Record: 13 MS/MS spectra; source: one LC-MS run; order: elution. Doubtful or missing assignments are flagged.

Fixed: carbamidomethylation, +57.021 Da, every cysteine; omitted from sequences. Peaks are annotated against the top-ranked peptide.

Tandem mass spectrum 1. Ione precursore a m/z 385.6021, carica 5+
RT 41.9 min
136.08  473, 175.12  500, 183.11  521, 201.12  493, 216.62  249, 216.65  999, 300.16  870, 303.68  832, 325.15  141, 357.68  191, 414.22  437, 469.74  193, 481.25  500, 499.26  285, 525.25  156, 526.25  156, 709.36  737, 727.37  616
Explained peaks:
| m/z | ion |
|---|---|
| 300.16 | y4(2+) |
| 709.36 | b6-H2O |
| 727.37 | b6 |
| 175.12 | y1 |
| 481.25 | b4-H2O |
| 201.12 | a2 |
| 414.22 | y6(2+) |
| 499.26 | b4 |
| 469.74 | y7-NH3(2+) |
| 357.68 | y5(2+) |
| 325.15 | b3-H2O |
Candidate: EVNRLDLEQLDMHRR
How sure: highly likely, 90%
Precursor mass error: -0.2 ppm
Share of listed intensity explained: 59%
From protein: Thymidylate kinase (tmk, Q8DSU6)
Location: 155-169

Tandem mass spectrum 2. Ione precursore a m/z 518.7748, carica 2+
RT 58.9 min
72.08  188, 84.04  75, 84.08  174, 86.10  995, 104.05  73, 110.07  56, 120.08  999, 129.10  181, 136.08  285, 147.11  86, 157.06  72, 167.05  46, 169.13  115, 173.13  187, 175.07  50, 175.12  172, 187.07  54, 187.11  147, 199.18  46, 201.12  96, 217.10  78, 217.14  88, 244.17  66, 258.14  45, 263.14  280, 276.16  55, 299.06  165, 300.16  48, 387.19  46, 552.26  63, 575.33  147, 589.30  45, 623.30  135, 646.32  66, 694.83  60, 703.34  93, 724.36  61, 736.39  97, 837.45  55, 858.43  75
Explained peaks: no ion series assigned
Candidate: no peptide assigned

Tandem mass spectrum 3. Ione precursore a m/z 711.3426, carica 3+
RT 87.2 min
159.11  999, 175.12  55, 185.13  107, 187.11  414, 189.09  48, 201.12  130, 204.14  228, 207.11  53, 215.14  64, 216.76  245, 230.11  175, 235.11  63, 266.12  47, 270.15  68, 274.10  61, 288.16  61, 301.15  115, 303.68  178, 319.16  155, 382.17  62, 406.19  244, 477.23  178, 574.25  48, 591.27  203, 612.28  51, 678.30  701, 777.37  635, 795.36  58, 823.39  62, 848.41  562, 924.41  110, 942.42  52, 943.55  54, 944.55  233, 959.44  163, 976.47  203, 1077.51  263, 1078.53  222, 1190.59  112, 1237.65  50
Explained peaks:
| m/z | ion |
|---|---|
| 159.11 | a2 |
| 678.30 | y7 |
| 777.37 | y8 |
| 848.41 | y9 |
| 187.11 | b2 |
| 1077.51 | y11 |
| 406.19 | y4 |
| 204.14 | y2 |
| 591.27 | y6 |
| 976.47 | y10 |
| 477.23 | y5 |
| 230.11 | y5-H2O(2+) |
| 959.44 | y10-NH3 |
| 319.16 | y3 |
| 201.12 | int VT |
| 301.15 | y3-H2O |
| 1190.59 | y12 |
| 924.41 | b9-H2O |
| 270.15 | b3-H2O |
| 215.14 | int IT |
| 382.17 | int SFF |
| 274.10 | int SGE |
| 288.16 | b3 |
| 795.36 | b8 |
| 942.42 | b9 |
| 574.25 | y6-NH3 |
| 189.09 | int TS |
Candidate: SVTSGESFFITQAVSNASDGK
How sure: almost certain, 99%
Precursor mass error: -0.5 ppm
Share of listed intensity explained: 81%
From protein: TIGR00266 family protein (IGS65_006225, A0AAX1K0N3)
Location: 66-86

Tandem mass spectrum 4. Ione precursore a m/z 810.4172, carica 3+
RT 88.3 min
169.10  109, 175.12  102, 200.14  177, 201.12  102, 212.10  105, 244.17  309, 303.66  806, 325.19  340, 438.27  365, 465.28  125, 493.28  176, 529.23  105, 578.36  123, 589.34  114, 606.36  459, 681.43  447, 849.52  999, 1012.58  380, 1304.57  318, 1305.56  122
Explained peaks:
| m/z | ion |
|---|---|
| 849.52 | y8 |
| 606.36 | int PAPNLL |
| 681.43 | y6 |
| 1012.58 | y9 |
| 438.27 | int PNLL |
| 325.19 | int PNL |
| 1304.57 | b11 |
| 244.17 | y2 |
| 200.14 | b2 |
| 493.28 | int PAPNL |
| 169.10 | int PA |
| 212.10 | int PN |
| 201.12 | int SI |
Candidate: AKYYYSIDGENIYPAPNLLPK
How sure: highly likely, 90%
Precursor mass error: -0.7 ppm
Share of listed intensity explained: 74%
From protein: Septum formation initiator family protein (IGS65_007645, A0AAX1K1V6)
Location: 103-123

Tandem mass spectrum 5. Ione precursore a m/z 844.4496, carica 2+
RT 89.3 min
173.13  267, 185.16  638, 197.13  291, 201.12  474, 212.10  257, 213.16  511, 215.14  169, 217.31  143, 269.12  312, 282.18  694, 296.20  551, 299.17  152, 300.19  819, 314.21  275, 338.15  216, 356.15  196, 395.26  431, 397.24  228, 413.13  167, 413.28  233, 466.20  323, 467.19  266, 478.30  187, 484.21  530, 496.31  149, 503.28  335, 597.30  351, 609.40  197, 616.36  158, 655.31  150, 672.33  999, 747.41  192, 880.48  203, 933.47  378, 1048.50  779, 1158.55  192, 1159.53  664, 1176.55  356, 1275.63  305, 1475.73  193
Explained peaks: no ion series assigned
Candidate: no reliable match

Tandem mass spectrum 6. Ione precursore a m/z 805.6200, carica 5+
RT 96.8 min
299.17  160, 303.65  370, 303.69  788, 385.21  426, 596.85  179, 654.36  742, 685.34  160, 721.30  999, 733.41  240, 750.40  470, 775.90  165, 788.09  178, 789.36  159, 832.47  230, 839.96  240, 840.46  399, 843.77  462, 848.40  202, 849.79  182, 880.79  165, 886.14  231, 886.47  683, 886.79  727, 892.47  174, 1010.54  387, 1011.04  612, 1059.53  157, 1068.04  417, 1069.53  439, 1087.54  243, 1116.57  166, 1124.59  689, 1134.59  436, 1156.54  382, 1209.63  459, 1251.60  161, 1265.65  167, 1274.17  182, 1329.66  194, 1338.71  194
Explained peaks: no ion series assigned
Candidate: no reliable match

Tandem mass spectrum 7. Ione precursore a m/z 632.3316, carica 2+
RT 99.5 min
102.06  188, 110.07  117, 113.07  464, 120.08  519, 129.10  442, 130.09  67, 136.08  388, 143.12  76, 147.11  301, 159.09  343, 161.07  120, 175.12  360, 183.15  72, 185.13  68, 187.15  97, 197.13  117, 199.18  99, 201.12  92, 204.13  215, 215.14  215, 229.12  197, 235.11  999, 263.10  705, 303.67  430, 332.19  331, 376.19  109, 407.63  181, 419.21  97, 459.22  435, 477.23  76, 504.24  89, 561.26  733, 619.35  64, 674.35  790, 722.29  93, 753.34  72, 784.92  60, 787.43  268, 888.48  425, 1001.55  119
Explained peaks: no ion series assigned
Candidate: none found

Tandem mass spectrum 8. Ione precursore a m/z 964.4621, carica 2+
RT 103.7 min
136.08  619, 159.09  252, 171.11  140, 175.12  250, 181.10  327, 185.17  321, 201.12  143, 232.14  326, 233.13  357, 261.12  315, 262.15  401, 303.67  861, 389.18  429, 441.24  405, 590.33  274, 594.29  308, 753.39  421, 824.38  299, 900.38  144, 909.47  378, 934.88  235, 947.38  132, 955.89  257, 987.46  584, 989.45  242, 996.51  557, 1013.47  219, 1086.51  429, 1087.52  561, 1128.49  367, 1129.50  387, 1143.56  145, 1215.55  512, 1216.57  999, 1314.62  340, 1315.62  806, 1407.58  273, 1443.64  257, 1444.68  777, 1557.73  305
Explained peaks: no ion series assigned
Candidate: unknown

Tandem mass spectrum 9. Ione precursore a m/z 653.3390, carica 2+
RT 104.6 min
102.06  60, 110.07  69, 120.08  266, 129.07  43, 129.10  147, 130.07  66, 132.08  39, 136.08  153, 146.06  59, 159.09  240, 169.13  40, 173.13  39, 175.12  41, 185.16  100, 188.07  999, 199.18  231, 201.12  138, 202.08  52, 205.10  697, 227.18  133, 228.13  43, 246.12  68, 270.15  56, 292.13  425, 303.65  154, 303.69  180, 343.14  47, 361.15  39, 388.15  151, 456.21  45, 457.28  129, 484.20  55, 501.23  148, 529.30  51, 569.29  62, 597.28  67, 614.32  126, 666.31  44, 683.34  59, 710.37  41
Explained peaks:
| m/z | ion |
|---|---|
| 205.10 | y1 |
| 292.13 | y2 |
| 159.09 | W immonium |
| 199.18 | a2 |
| 388.15 | int NSGE |
| 227.18 | b2 |
| 614.32 | b6 |
| 597.28 | b6-NH3 |
| 102.06 | E immonium |
| 710.37 | b7-NH3 |
| 361.15 | y3-H2O |
Candidate: ILNSGEISLSSW
How sure: more likely than not, 80%

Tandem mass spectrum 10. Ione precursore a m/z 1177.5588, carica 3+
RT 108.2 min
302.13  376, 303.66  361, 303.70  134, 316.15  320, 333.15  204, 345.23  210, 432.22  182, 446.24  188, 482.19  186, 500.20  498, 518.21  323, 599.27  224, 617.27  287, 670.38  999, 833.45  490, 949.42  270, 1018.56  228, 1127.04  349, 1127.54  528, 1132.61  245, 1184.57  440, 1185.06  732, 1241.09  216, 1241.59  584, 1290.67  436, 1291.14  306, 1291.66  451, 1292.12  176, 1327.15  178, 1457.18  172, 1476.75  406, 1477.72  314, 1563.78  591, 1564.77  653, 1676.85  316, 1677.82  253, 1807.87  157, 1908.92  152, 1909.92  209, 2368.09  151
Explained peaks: no ion series assigned
Candidate: no peptide assigned

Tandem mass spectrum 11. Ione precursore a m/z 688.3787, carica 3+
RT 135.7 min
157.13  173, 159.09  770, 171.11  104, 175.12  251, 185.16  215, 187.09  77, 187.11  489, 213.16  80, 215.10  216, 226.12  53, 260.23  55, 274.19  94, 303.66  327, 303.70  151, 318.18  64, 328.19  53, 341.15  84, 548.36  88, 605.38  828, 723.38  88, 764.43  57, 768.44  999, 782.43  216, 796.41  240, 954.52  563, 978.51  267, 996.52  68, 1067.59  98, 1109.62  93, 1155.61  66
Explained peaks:
| m/z | ion |
|---|---|
| 768.44 | y6 |
| 605.38 | y5 |
| 159.09 | W immonium |
| 954.52 | y7 |
| 187.11 | a2 |
| 978.51 | b9-H2O |
| 175.12 | y1 |
| 796.41 | b7 |
| 215.10 | b2 |
| 185.16 | int VI-CO |
| 171.11 | int GL |
| 1067.59 | y8 |
| 1109.62 | b10 |
| 548.36 | y4 |
| 341.15 | int PQD |
| 213.16 | int VI |
| 996.52 | b9 |
| 226.12 | int PQ |
| 328.19 | b3 |
Candidate: DVIKPQDLSLWYGLFLR
How sure: highly likely, 90%
Precursor mass error: -5.3 ppm
Share of listed intensity explained: 80%
From protein: Aminopeptidase (IGS65_002615, A0AAX1K4D9)
Location: 737-753

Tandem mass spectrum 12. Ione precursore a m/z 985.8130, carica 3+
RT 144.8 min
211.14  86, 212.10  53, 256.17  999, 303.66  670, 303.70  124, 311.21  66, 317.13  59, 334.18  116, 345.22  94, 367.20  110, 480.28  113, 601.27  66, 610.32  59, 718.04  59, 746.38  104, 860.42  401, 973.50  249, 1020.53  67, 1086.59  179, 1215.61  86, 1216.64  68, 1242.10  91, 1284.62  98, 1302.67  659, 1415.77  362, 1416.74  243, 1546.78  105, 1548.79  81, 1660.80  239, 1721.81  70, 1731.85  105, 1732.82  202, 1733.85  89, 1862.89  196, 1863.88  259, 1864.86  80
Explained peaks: no ion series assigned
Candidate: none found
Part of the spectrum fits: IAAMSTTESSIMANMISELINHELGYK (3+), giving b3 256.17, y3 367.20, y4 480.28, y7 860.42, y9 1086.59, y11 1302.67

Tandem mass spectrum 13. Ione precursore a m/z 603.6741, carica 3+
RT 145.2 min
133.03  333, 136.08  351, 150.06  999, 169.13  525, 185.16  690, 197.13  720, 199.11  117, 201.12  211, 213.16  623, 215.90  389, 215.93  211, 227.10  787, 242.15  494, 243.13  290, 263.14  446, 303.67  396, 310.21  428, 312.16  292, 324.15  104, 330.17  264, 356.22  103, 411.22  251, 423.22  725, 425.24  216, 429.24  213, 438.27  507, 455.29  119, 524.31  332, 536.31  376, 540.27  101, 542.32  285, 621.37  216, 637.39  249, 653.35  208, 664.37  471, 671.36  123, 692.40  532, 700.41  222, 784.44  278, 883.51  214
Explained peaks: no ion series assigned
Candidate: unknown

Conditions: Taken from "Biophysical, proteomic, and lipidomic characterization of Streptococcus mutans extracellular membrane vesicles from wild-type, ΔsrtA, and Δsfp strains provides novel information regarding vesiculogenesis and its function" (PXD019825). The sample was prepared from Streptococcus mutans serotype C. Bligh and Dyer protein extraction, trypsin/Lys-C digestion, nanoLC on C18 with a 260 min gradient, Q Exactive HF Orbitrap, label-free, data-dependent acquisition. Recorded for this sample: material: cytoplasmic membrane; medium: Terleckyj defined medium; genotype: wild type. Enzyme: trypsin. Acquisition was done on Q Exactive HF.